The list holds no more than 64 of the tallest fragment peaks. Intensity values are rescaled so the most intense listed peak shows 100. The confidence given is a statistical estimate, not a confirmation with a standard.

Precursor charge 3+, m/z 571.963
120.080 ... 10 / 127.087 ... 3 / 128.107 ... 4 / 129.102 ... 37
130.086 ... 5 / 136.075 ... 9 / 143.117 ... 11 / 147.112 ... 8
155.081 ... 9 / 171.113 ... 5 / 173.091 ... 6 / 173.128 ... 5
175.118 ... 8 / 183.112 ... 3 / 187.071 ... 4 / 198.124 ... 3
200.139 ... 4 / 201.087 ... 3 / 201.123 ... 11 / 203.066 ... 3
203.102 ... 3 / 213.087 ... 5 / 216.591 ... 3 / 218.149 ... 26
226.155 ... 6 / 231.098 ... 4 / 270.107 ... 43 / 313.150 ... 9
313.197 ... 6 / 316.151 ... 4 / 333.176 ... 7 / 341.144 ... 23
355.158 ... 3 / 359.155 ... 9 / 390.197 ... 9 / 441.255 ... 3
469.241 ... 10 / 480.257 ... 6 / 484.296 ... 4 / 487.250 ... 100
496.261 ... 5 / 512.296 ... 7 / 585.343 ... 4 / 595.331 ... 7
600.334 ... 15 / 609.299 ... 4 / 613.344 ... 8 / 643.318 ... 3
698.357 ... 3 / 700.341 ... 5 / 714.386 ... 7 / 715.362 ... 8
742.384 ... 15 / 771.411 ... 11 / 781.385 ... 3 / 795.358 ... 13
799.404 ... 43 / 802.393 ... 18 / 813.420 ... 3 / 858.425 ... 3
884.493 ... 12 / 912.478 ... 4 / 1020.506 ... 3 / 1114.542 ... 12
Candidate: VGRQATEGLSDIPGDAK 99%
Elemental formula: C71H120N22O27; Bond coverage: 14 of 16; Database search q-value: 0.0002; Observed mass: 1712.867 Da; Order not fixed by the main ion series: V1-R3
Fragment assignments: {"127.09": "internal PG-CO", "129.10": "a2+", "130.09": "y1-NH3+", "143.12": "internal GL-CO", "147.11": "y1+", "155.08": "internal PG", "171.11": "internal GL", "173.09": "internal AT", "187.07": "internal EG", "200.14": "y2-H2O+", "201.12": "y2-NH3+", "203.07": "internal SD", "203.10": "internal TE-CO", "213.09": "internal TE-H2O", "218.15": "y2+", "231.10": "internal TE", "270.11": "internal PGD", "313.20": "b3+", "316.15": "y3-NH3+", "333.18": "y3+", "341.14": "internal PGDA", "359.16": "internal ATEG", "390.20": "y4+", "441.26": "b4+", "469.24": "y5-H2O+", "484.30": "a5+", "487.25": "y5+", "512.30": "b5+", "585.34": "a6+", "595.33": "b6-H2O+", "600.33": "y6+", "613.34": "b6+", "714.39": "a7+", "715.36": "y7+", "742.38": "b7+", "771.41": "a8+", "799.40": "b8+", "802.39": "y8+", "1114.54": "b11+"}

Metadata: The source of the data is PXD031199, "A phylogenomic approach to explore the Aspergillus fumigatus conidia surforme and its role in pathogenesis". Experimental condition: material: conidial surface peptides (trypsin shaving); medium: potato dextrose agar. The proteins had been digested by trypsin. Note that the instrument was Q Exactive HF.